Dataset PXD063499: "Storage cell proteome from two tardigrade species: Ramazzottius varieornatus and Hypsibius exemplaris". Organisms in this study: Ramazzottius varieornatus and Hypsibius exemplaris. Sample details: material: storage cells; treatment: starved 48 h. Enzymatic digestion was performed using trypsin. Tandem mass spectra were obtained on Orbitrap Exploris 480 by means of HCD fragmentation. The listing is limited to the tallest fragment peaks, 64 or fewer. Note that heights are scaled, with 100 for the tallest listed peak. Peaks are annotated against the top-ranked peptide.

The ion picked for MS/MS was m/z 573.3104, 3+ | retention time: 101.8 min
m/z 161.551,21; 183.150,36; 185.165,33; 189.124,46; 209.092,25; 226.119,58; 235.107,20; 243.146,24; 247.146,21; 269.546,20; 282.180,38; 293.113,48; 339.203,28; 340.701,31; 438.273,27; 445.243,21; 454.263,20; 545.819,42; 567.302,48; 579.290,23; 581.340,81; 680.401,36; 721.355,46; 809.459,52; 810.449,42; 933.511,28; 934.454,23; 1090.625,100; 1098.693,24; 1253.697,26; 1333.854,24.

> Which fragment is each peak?
189.12 (y2), 243.15 (b2), 581.34 (b5), 680.40 (b6), 809.46 (b7), 1090.63 (b10), 545.82 (b10++), 1253.70 (b11), 226.12 (b2-NH3), 445.24 (b8-NH3++), 567.30 (prec-H2O+++), 235.11 (int. AY), 247.15 (int. FV), 282.18 (int. PLA), 293.11 (int. YE), 339.20 (int. PQL), 438.27 (int. PQLV), 721.36 (int. PLAYEF)

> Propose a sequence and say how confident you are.
NKPQLVEPLAYEFVA 99%

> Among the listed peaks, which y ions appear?
y2.

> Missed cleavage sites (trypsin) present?
There are none.

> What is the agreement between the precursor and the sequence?
theoretical_mz=573.3102; error=+0.4 ppm.

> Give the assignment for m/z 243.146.
Ion: b2. m/z: 243.146. Corresponds to the first 2 residues (NK), charge 1+.